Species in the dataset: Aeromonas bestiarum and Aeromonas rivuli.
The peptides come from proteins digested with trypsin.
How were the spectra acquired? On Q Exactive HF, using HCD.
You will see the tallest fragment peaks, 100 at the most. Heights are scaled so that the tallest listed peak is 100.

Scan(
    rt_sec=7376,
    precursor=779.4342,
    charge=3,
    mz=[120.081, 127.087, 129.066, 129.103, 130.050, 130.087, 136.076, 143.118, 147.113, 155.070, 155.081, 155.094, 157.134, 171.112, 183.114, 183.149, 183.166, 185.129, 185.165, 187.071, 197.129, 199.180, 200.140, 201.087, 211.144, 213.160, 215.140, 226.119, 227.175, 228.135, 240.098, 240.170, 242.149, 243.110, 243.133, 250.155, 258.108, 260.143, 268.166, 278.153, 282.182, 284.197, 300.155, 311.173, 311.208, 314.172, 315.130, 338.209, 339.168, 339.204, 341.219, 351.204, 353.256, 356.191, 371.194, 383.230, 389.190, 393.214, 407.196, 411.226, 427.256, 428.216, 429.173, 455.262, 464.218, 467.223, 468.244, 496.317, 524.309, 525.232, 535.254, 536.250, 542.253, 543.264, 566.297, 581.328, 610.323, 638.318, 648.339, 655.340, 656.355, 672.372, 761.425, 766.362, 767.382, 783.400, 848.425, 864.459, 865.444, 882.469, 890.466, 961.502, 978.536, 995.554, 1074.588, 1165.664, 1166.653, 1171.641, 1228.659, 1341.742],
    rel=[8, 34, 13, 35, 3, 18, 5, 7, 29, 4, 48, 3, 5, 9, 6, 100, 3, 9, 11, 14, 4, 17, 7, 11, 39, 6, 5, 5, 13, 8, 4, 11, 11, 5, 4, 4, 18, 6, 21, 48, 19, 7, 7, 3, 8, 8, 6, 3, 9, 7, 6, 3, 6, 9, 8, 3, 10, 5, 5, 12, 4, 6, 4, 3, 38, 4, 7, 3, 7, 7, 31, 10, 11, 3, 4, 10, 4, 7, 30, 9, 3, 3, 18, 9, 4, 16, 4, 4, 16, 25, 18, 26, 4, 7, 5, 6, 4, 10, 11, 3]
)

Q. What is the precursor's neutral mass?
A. Result 2335.281 Da; calc: (m/z − 1.00728) × 3.

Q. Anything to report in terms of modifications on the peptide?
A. No, none.

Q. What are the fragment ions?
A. y1-H2O (129.103), y1-NH3 (130.087), a2 (143.118), y1 (147.113), b2 (171.112), int(AGE-H2O) (240.098), int(IAG) (242.149), int(AGE) (258.108), y2-H2O (260.143), int(LGP) (268.166), y2 (278.153), int(PLA) (282.182), int(ILG) (284.197), b3 (300.155), int(LAE) (314.172), int(GEQ) (315.130), int(GPLA) (339.204), int(LQV) (341.219), int(QNL) (356.191), int(IAGE) (371.194), y3 (407.196), int(PLAE) (411.226), int(LAEI) (427.256), b4 (428.216), int(GEQN) (429.173), int(NLQV) (455.262), y4 (464.218), int(PLAEI) (524.309), b5-NH3 (525.232), y5 (535.254), b5 (542.253), b6-NH3 (638.318), y6 (648.339), b6 (655.340), y7 (761.425), b7 (783.400), b8-H2O (864.459), b8-NH3 (865.444), b8 (882.469), y8 (890.466), y9 (961.502), b9 (995.554), y10 (1074.588), b11 (1165.664), y11 (1171.641), y12 (1228.659), y13 (1341.742)

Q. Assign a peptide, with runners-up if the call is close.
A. LGEQNLQVILGPLAEIIAGEMK
Confidence in the match: very strong, 99%

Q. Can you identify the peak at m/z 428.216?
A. Assignment for m/z 428.216: b4, i.e. the first 4 residues (LGEQ), charge 1+.

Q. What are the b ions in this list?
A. b2, b3, b4, b5, b6, b7, b8, b9 and b11.

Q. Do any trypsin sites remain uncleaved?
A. Zero missed sites.